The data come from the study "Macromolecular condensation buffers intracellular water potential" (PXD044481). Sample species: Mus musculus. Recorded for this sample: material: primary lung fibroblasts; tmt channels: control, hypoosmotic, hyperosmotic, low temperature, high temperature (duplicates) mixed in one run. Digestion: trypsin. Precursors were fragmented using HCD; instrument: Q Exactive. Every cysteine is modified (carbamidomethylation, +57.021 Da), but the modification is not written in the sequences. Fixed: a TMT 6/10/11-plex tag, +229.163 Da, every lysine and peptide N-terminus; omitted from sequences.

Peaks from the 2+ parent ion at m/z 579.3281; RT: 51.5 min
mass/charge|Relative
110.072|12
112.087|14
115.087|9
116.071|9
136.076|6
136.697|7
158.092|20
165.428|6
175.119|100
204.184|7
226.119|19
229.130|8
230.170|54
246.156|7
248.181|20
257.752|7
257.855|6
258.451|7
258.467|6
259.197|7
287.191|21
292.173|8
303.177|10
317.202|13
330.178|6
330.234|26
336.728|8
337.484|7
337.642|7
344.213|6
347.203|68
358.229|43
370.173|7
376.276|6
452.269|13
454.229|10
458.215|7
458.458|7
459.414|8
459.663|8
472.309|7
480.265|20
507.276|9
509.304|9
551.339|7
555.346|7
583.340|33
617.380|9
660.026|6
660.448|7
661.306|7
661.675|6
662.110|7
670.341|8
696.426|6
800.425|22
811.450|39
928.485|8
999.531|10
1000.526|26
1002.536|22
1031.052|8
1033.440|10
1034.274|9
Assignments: 112.09: R-17 immonium; 158.09: y1-17; 175.12: y1; 226.12: internal PQ; 229.13: y2-17; 230.17: cleaved tag; 246.16: y2; 259.20: a1; 287.19: b1; 330.18: y3-17; 330.23: a2; 347.20: y3; 358.23: b2; 454.23: internal PQLD; 555.35: a4; 583.34: b4; 696.43: b5; 800.43: y7; 811.45: b6
Candidate: GAPQLDTAR (near certain)
Elemental formula: C46[13C]4H85N14[15N]O16; Monoisotopic mass: 1156.6403 Da; Backbone bonds with an ion: 7 of 8; Source protein: Fibulin-2 (Fbln2, P37889); Protein's organism: Mus musculus; Observed mass: 1156.642 Da; Stretches of unproven order: P3-Q4